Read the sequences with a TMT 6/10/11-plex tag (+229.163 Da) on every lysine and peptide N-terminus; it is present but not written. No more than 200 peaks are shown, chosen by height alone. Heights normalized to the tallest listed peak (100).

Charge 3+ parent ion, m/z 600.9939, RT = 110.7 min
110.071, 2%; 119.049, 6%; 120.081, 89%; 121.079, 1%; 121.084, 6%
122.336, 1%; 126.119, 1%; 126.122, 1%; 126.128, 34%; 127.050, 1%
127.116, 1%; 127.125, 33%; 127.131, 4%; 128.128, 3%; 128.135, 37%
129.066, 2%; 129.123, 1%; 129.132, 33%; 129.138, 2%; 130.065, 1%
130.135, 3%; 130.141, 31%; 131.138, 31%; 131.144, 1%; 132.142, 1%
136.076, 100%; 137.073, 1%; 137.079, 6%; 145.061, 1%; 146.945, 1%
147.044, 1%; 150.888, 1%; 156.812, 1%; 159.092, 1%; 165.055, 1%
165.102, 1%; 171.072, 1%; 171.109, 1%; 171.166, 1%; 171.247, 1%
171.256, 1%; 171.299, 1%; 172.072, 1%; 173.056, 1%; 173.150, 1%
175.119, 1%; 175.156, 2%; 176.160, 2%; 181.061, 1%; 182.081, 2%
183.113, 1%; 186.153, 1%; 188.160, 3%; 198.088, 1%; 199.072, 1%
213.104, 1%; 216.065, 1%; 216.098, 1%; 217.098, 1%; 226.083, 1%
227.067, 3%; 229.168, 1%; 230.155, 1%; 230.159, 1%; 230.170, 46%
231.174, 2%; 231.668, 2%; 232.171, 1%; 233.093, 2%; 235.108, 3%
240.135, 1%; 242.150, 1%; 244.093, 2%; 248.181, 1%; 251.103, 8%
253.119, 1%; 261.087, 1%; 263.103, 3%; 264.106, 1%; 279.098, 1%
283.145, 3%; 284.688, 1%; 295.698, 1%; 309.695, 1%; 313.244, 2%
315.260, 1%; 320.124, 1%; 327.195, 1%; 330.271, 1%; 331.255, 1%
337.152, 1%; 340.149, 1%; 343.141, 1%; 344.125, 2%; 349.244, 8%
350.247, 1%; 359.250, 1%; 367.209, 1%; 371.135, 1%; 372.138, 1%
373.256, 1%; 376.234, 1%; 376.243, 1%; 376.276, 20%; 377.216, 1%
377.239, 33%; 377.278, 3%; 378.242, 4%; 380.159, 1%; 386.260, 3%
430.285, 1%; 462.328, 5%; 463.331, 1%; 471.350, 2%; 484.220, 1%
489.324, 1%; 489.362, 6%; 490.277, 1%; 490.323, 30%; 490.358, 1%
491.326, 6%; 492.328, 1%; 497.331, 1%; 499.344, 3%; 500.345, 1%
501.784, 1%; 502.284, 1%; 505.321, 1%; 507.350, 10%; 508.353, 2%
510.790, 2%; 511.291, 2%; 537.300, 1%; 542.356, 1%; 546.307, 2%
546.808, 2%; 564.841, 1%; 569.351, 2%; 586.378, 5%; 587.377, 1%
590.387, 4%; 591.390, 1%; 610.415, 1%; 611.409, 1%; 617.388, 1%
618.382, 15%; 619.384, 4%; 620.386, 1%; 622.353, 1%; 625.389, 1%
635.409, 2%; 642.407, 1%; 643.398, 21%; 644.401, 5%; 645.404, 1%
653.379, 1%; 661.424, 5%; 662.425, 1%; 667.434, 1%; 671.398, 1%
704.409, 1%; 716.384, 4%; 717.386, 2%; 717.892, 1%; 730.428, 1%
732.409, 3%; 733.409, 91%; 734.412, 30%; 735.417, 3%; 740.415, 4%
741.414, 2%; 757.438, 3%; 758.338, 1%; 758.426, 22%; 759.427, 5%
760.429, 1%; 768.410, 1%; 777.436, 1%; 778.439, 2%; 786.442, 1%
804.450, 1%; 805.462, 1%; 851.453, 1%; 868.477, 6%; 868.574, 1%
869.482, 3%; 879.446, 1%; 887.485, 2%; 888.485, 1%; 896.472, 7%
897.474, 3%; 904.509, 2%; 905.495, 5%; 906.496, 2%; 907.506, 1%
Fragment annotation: 376.276: y(1) +K, 489.362: y(2) +L, 586.378: y(3) +N(-nh3), 643.398: y(4) +G, 758.426: y(5) +D, 905.495: y(6) +F, 377.239: b(1) +F, 490.323: b(2) +L, 618.382: b(3) +Q, 733.409: b(4) +D, 896.472: b(5) +Y, 359.250: y(1)-NH3, 471.350: y(2)-H2O, 569.351: y(3)-NH3, 625.389: y(4)-H2O, 740.415: y(5)-H2O, 887.485: y(6)-H2O, 716.384: b(4)-NH3, 879.446: b(5)-NH3, 349.244: a(1), 462.328: a(2), 590.387: a(3), 868.477: a(5), 145.061: int. DG-CO, 173.056: int. DG, 216.098: int. QD-CO, 235.108: int. FD-CO, 242.150: int. LQ, 244.093: int. QD, 251.103: int. DY-CO, 263.103: int. FD, 279.098: int. DY, 320.124: int. FDG, 120.081: imm(F), 136.076: imm(Y), 230.170: tag ion, 126.119: tag reporter, 126.122: tag reporter, 126.128: tag reporter, 127.125: tag reporter, 127.131: tag reporter, 128.128: tag reporter, 128.135: tag reporter, 129.132: tag reporter, 129.138: tag reporter, 130.135: tag reporter, 130.141: tag reporter, 131.138: tag reporter, 131.144: tag reporter, 121.084: imm(F) M+1, 132.142: tag reporter M+1, 137.079: imm(Y) M+1, 231.174: tag ion M+1, 264.106: int. FD M+1, 350.247: a(1) M+1, 377.278: y(1) M+1, 378.242: b(1) M+1, 463.331: a(2) M+1, 491.326: b(2) M+1, 492.328: b(2) M+2, 587.377: y(3) M+1, 591.390: a(3) M+1, 619.384: b(3) M+1, 620.386: b(3) M+2, 644.401: y(4) M+1, 645.404: y(4) M+2, 717.386: b(4)-NH3 M+1, 734.412: b(4) M+1, 735.417: b(4) M+2, 741.414: y(5)-H2O M+1, 759.427: y(5) M+1, 760.429: y(5) M+2, 869.482: a(5) M+1, 888.485: y(6)-H2O M+1, 897.474: b(5) M+1, 906.496: y(6) M+1, 907.506: y(6) M+2
Possible identities:
1. FLQDYFDGN(-nh3)LK	75%
Observed mass: 1799.960 Da

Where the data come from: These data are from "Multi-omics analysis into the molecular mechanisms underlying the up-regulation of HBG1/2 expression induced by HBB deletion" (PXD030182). In terms of species, the sample is from Homo sapiens. FASP trypsin digestion, 6-plex TMT labelling, HPLC peptide fractionation, TiO2 phosphopeptide enrichment; nano-LC (EASY-nLC 1000) C18 gradient with formic acid/acetonitrile, Orbitrap Exploris 480, DDA top-15 HCD. Cleavage enzyme: trypsin. The fragmentation method was HCD.